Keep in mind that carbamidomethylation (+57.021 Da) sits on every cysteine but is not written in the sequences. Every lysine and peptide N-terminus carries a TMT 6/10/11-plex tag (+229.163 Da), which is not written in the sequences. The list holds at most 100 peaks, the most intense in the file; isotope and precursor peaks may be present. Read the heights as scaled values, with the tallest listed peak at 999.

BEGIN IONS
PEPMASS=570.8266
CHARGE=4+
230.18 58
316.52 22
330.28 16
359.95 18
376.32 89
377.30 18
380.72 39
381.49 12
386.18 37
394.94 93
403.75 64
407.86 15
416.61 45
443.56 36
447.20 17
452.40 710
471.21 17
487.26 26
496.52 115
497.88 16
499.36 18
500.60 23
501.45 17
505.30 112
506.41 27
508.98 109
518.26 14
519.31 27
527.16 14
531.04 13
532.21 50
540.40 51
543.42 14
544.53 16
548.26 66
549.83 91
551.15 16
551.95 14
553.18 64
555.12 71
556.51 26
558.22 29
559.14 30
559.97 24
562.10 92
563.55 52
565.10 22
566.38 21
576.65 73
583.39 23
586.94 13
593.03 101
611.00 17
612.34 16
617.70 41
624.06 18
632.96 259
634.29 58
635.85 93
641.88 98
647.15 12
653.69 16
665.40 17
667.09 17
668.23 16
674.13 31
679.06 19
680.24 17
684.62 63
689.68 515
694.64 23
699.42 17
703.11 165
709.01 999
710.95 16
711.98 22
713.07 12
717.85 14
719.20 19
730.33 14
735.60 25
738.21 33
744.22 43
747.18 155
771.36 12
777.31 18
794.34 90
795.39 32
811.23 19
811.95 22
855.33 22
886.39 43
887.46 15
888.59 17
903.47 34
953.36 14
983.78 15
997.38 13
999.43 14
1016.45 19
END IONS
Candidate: RVSSEDIIKCEEK
P(correct): 0.99
Chemical formula: C89[13C]12H173N22[15N]3O31S; Monoisotopic mass: 2279.2764 Da; Mass error: +0.4 ppm; Intensity explained: 46%; Protein match: Eukaryotic translation initiation factor 2 subunit alpha (SUI2, P20459); Protein positions: 89-101; Order taken from the database: V2-E5, I8-K9
Fragment assignments: 452.40 [b6++], 689.68 [y7++], 632.96 [y6++], 747.18 [y8++], 496.52 [b9+++], 505.30 [y2], 508.98 [b7++], 593.03 [b11+++], 635.85 [b12+++], 394.94 [b5++], 549.83 [b10+++], 794.34 [y4], 376.32 [y1], 634.29 [y3], 386.18 [b1], 903.47 [b6], 795.39 [y4 M+1], 506.41 [y2 M+1], 487.26 [y2-H2O], 377.30 [y1 M+1]

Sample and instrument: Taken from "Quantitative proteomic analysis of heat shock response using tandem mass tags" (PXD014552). Taxon: Saccharomyces cerevisiae. Yeast proteome changes during the heat shock response were quantified with TMT 2-plex labelling to assess the precision of peptide-level quantitation using multinotch MS3. Each labelled mix combines two conditions, was fractionated by basic-pH reversed-phase chromatography, and was analysed as a series of fractions; three such experiments were run. The sample: run type: fraction series; method: TMT 2-plex, multinotch SPS-MS3, Orbitrap Fusion; fraction: super-fraction 1. The fragment scans are low resolution (about ±0.5 m/z).